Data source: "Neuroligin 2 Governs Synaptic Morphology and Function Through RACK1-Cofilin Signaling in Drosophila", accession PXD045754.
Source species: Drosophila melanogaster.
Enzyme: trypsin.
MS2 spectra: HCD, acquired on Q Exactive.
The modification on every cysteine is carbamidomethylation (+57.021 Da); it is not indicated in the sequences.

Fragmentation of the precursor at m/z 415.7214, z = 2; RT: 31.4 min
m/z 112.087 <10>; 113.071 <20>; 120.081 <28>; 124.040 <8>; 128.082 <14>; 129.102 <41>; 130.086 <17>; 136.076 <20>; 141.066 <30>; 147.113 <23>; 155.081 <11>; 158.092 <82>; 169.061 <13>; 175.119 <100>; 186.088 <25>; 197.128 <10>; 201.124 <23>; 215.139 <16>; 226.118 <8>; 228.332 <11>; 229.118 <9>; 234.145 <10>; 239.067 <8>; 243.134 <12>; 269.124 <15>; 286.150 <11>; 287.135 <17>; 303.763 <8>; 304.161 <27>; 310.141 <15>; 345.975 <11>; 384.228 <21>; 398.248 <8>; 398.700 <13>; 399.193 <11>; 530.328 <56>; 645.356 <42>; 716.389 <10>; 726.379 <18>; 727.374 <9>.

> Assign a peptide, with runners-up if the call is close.
* NADLLER - confident

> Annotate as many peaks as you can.
175.119 -> y1; 158.092 -> a2; 530.328 -> y4; 645.356 -> y5; 304.161 -> y2; 186.088 -> b2; 201.124 -> int. DL-CO; 287.135 -> y2-NH3; 215.139 -> int. LE-CO; 169.061 -> b2-NH3; 243.134 -> int. LE; 286.150 -> y2-H2O; 716.389 -> y6; 112.087 -> Imm-R-NH3; 229.118 -> int. DL

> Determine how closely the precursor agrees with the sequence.
The mass error is -1.4 ppm, as the calculated m/z is 415.7220.